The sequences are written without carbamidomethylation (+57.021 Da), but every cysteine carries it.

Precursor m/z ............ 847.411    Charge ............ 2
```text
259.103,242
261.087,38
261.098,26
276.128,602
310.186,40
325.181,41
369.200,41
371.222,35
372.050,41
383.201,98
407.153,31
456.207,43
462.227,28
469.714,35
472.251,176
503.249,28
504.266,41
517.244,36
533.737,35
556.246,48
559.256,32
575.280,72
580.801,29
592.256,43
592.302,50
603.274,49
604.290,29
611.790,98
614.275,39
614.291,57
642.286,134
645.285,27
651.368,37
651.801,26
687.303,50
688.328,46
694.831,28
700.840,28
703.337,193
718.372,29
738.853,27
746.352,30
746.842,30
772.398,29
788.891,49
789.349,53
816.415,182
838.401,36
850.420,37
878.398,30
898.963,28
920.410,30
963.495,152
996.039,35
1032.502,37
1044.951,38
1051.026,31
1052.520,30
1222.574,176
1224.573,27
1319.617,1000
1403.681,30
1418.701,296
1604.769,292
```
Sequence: IPSYNQLFSGDPVWA 99%
PTMs: none
Elemental formula: C80H112N18O23
Matched intensity: 49%
Cleavages seen: 8 of 14
Assignments:
| m/z | ion |
|---|---|
| 472.251 | y4 |
| 878.398 | y8 |
| 575.280 | b5 |
| 703.337 | b6 |
| 816.415 | b7 |
| 963.495 | b8 |
| 1222.574 | b11 |
| 1319.617 | b12 |
| 1418.701 | b13 |
| 1604.769 | b14 |
| 1032.502 | b9-H2O |
| 838.401 | prec-H2O(2+) |
| 407.153 | internal-FSGD |

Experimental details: Proteolysis: trypsin.